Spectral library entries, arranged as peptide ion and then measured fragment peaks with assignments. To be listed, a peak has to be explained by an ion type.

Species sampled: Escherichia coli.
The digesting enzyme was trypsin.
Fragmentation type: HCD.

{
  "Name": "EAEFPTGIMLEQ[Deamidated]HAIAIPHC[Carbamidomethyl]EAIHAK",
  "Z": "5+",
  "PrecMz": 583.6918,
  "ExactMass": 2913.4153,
  "ms2": {"171.113": [197, "internal-GI"], "173.093": [133, "a2"], "183.077": [334, "b2-H2O"], "199.108": [126, "internal-PT"], "201.087": [102, "b2"], "209.103": [90, "internal-HA"], "217.137": [325, "internal-IM-CO"], "218.151": [276, "y2"], "235.121": [139, "internal-PH"], "238.119": [119, "internal-PTG-H2O"], "243.135": [101, "internal-LE"], "245.132": [196, "internal-IM"], "249.125": [125, "internal-EF-CO"], "256.128": [105, "internal-PTG"], "277.119": [120, "internal-EF"], "312.118": [337, "b3-H2O"], "330.129": [205, "b3"], "355.208": [164, "y3"], "449.206": [80, "a4"], "459.188": [178, "b4-H2O"], "477.199": [163, "b4"], "483.234": [134, "y8^2+"], "522.752": [75, "y9-H2O^2+"], "523.276": [158, "y14^3+"], "531.761": [1000, "y9^2+"], "539.329": [84, "y5"], "566.298": [113, "y15^3+"], "580.278": [102, "parent-NH3^5+"], "609.306": [235, "y16^3+"], "623.824": [98, "y11^2+"], "647.000": [638, "y17^3+"], "647.336": [889, "y17^3+ M+1"], "668.367": [111, "y6"], "680.354": [113, "y12^2+"], "690.682": [943, "y18^3+"], "714.315": [144, "b7-H2O"], "715.883": [163, "y13^2+"], "732.325": [305, "b7"], "747.381": [379, "y20^3+"], "775.396": [96, "y14-H2O^2+"], "781.061": [80, "y21^3+"], "781.396": [159, "y21^3+ M+1"], "784.406": [393, "y14^2+"], "810.398": [73, "y7-H2O"], "828.405": [427, "y7"], "845.399": [126, "b8"], "848.928": [92, "y15^2+"], "849.434": [116, "y15^2+ M+1"], "913.446": [150, "y16^2+"], "965.469": [139, "y8"], "969.993": [94, "y17^2+"], "1062.521": [701, "y9"], "1246.644": [92, "y11"]}
}
Confidence: 0.95

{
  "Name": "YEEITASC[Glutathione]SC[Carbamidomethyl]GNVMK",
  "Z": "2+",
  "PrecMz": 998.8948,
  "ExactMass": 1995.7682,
  "ms2": {"265.118": [370, "a2"], "278.153": [195, "y2"], "293.113": [729, "b2"], "326.172": [92, "internal-EIT-H2O"], "344.183": [56, "internal-EIT"], "372.175": [61, "internal-EEI"], "377.224": [55, "y3"], "394.163": [67, "a3"], "422.156": [1000, "b3"], "507.249": [118, "a4"], "535.239": [132, "b4"], "548.290": [142, "y5"], "608.297": [72, "a5"], "618.279": [61, "b5-H2O"], "636.292": [91, "b5"], "689.310": [51, "b6-H2O"], "707.327": [55, "b6"], "708.319": [142, "y6"], "731.776": [52, "y11^2+"], "788.322": [92, "y12^2+"], "795.349": [203, "y7"], "844.338": [57, "y13-NH3^2+"], "852.841": [54, "y13^2+"], "1203.434": [167, "y8"], "1272.462": [53, "y9-H2O"], "1290.466": [458, "y9"], "1343.505": [58, "y10-H2O"], "1361.501": [363, "y10"], "1444.540": [76, "y11-H2O"], "1462.543": [635, "y11"], "1575.625": [145, "y12"], "1704.674": [73, "y13"]}
}
Confidence: 0.90